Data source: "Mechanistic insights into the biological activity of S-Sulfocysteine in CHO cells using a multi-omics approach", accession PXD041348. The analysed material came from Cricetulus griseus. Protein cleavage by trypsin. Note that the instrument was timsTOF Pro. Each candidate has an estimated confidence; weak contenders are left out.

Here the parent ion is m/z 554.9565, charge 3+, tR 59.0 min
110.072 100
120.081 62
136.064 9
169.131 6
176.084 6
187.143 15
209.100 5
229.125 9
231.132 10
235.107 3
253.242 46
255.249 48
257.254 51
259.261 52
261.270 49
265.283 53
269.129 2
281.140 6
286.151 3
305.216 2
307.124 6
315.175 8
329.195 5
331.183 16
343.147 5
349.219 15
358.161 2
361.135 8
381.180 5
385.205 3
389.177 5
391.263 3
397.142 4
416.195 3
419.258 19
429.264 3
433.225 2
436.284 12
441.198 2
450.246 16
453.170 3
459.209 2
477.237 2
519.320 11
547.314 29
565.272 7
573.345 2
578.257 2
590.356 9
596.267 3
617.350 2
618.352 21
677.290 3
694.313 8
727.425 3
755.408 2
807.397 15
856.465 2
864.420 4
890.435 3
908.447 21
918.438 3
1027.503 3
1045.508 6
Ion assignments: 450.246 y(3), 565.272 y(4), 694.313 y(5), 807.397 y(6), 908.447 y(7), 1045.508 y(8), 419.258 b(1), 547.314 b(2), 618.352 b(3), 755.408 b(4), 856.465 b(5), 286.151 y(2)-NH3, 433.225 y(3)-NH3, 677.290 y(5)-NH3, 890.435 y(7)-H2O, 1027.503 y(8)-H2O, 391.263 a(1), 519.320 a(2), 590.356 a(3), 358.161 int. LED, 459.209 int. TLED, 110.072 imm. H, 120.081 imm. F, 305.216 tag ion
Top candidate: (+304.21)-NQAHTLEDFQR, 99%
Monoisotopic mass: 1661.8446 Da
Mass error: +1.8 ppm
Matched intensity: 42%
Backbone bonds with an ion: 8 of 10
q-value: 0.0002